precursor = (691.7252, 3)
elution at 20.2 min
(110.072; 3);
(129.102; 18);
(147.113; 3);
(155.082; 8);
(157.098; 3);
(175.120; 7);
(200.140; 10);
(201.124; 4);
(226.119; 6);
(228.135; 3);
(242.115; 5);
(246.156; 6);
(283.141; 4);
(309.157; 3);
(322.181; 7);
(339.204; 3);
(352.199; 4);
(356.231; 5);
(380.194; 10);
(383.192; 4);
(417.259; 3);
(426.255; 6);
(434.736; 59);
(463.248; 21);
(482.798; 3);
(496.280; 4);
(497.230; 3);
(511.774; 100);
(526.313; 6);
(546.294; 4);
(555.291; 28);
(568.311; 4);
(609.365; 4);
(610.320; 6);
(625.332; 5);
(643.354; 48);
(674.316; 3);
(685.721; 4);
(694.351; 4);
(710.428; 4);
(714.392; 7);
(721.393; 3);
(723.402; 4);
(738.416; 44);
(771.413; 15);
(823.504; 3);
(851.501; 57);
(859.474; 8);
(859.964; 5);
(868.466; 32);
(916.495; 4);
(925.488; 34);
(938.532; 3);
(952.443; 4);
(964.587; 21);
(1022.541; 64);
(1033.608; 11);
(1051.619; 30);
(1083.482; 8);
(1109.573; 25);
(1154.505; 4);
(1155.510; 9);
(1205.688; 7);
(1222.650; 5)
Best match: KLNPDGIIISPGPGAPENKR
Match probability: 0.99
Modified residues: none
Elemental formula: C91H153N27O28
Precursor mass error: +7.7 ppm
Explained intensity: 89%
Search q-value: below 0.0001
Protein's organism: Methanococcus maripaludis
Measured neutral mass: 2072.154 Da
Peak identities: y10^2 at 511.774, y10 at 1022.541, y8^2 at 434.736, b8 at 851.501, y5 at 643.354, b7 at 738.416, y9 at 925.488, y8 at 868.466, b10 at 1051.619, y11^2 at 555.291, y11 at 1109.573, y9^2 at 463.248, b9 at 964.587, y7 at 771.413, b10-18 at 1033.608, internal-PGPGA at 380.194, internal-LN-28 at 200.140, internal-PG at 155.082, y17^2 at 859.474, b12 at 1205.688, y6 at 714.392, y1 at 175.120, y5^2 at 322.181, internal-PGA at 226.119, b8^2 at 426.255, b10^2 at 526.313, y12 at 1222.650, b6 at 625.332, internal-SPG at 242.115, b3 at 356.231, y18^2 at 916.495, internal-GPGA at 283.141, b5 at 568.311, parent-18^3 at 685.721, internal-PDGII at 496.280, internal-PDGIII at 609.365, internal-PDGI at 383.192, internal-IS at 201.124, a8 at 823.504, y3 at 417.259, internal-LN at 228.135, b3-17 at 339.204, b9^2 at 482.798, internal-PGPG at 309.157, b7-17 at 721.393

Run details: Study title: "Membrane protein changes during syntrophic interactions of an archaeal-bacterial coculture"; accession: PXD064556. Species listed for the study: Nitratidesulfovibrio vulgaris str. Hildenborough and Methanococcus maripaludis S2. Experimental condition: treatment: monoculture; material: whole cells; medium: CCMA medium, anaerobic, 37 °C; time: stationary phase. The digest was prepared with trypsin. Instrument: Orbitrap Exploris 480 (fragmentation by HCD).